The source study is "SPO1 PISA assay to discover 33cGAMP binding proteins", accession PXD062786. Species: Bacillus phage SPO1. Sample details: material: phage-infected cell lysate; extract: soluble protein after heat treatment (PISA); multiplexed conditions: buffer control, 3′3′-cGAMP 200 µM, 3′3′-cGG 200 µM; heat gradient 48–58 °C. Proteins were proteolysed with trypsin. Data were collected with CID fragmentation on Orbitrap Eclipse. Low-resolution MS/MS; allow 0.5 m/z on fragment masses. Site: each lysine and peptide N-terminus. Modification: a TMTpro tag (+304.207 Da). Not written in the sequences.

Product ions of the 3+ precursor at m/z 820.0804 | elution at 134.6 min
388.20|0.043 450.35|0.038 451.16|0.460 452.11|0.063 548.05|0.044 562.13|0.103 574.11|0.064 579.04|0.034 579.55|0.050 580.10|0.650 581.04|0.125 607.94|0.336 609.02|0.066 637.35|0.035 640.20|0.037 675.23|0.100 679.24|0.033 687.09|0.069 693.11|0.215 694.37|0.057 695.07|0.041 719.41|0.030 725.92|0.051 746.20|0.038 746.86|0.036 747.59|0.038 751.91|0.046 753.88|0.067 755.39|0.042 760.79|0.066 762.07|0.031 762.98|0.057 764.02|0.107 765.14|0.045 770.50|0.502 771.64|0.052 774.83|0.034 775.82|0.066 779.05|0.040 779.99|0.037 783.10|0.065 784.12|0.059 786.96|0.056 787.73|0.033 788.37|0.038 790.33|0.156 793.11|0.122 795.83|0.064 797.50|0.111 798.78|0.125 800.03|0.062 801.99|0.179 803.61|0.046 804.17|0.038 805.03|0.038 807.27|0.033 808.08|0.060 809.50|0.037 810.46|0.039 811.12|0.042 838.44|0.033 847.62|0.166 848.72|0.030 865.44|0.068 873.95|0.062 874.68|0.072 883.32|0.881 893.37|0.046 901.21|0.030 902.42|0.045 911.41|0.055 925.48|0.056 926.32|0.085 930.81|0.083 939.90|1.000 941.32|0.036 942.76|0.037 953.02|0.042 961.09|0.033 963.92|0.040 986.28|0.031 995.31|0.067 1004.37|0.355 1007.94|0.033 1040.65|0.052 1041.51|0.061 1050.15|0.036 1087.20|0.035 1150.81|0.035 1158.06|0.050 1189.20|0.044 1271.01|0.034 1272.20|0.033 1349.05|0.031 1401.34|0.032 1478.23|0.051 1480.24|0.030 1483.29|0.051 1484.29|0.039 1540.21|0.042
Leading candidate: DSTPPVM[Oxidation]DWTDEAIEK, confident
Modified residues: oxidation on M7
Formula: C95[13C]14H170N20[15N]4O37S
Mass error: -1.5 ppm
Intensity explained: 55%
Bonds covered: 9 of 15
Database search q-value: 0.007
Measured neutral mass: 2457.219 Da
Stretches of unproven order: D1-T3, M7-W9, T10-D11
Ions assigned:
  451.16 y1
  580.10 y2
  693.11 y3
  764.02 y4
  893.37 y5
  926.32 y13^2
  607.94 b3
  801.99 b5
  901.21 b6
  675.23 b9^2
  847.62 b12^2
  883.32 b13^2
  939.90 b14^2
  1004.37 b15^2
  562.13 y2-H2O
  746.20 y4-H2O
  687.09 b4-H2O
  930.81 b14-H2O^2
  452.11 y1 isotope
  581.04 y2 isotope
  609.02 b3 isotope
  765.14 y4 isotope